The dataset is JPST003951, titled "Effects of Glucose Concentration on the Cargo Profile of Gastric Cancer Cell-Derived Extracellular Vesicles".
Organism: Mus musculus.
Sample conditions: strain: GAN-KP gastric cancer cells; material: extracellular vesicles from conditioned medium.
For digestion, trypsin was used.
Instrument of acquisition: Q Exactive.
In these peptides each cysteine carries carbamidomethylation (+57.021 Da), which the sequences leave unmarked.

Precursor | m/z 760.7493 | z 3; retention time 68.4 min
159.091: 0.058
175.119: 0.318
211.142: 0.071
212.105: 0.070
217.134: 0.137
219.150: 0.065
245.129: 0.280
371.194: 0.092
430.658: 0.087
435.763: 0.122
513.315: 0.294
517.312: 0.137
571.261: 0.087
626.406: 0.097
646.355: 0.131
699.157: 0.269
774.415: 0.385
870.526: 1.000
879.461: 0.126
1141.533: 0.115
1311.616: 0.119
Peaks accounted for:
y1 175.119
y4 513.315
y5 626.406
y7 870.526
y7^2 435.763
b10 1141.533
b10^2 571.261
b12 1311.616
internal-LP 211.142
internal-PF-CO 217.134
internal-PF 245.129
Proposed sequence: SGIM(ox)EEHLLDAVVPFLPLQR (confidence 90%)
Elemental formula: C103H166N26O30S | Backbone bonds with an ion: 6 of 19 | From protein: Torsin-2A (Tor2a, Q8R1J9) | Species: Mus musculus | Neutral mass: 2279.226 Da